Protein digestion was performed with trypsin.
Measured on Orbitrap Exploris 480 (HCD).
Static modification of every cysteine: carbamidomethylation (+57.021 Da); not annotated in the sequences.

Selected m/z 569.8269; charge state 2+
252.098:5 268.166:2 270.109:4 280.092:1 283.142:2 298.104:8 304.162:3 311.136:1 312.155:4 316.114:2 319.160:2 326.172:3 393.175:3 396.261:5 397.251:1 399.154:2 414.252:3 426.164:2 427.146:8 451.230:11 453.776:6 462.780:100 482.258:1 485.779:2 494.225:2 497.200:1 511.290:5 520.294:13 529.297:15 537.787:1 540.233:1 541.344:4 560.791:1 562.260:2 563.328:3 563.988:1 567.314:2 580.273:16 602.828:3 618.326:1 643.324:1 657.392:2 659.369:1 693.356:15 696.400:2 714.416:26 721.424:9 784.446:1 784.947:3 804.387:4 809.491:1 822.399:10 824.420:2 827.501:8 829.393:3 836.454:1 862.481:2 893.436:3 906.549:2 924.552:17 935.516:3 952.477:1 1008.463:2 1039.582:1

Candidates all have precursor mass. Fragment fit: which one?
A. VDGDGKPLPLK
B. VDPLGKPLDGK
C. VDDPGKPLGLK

B

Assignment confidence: confident
Peak assignments:
y3: 319.160
y5: 529.297
y6: 657.392
y7: 714.416
y8: 827.501
y8^2: 414.252
y9: 924.552
y9^2: 462.780
y10: 1039.582
y10^2: 520.294
b3: 312.155
b5: 482.258
b9: 935.516
y5-H2O: 511.290
y7-H2O: 696.400
y8-H2O: 809.491
y9-H2O: 906.549
y9-H2O^2: 453.776
int. PLG: 268.166
int. DPL: 326.172
int. PLGK: 396.261